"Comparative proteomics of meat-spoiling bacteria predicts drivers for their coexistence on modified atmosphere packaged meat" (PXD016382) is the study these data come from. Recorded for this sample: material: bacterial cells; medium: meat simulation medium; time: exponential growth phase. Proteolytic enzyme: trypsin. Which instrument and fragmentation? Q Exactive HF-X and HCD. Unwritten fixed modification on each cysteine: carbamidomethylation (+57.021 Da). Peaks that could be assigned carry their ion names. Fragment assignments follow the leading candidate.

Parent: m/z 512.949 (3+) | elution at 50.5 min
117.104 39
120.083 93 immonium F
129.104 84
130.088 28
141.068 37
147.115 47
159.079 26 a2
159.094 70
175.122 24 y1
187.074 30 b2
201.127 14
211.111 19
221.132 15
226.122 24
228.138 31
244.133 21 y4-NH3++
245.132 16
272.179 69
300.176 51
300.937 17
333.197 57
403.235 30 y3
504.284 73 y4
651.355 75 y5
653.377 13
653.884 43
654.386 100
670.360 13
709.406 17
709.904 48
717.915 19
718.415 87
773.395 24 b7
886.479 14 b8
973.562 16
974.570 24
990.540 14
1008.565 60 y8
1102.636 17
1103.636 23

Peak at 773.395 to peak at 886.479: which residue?
The spacing comes out at 113.084. That corresponds to leucine or isoleucine (L/I), residue mass 113.084.

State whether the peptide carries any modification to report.
No reportable modification.

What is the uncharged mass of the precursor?
1535.825 Da = 3 × (m/z − 1.00728).

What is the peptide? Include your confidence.
ADVDKPFIFTVER
Conf.: 0.99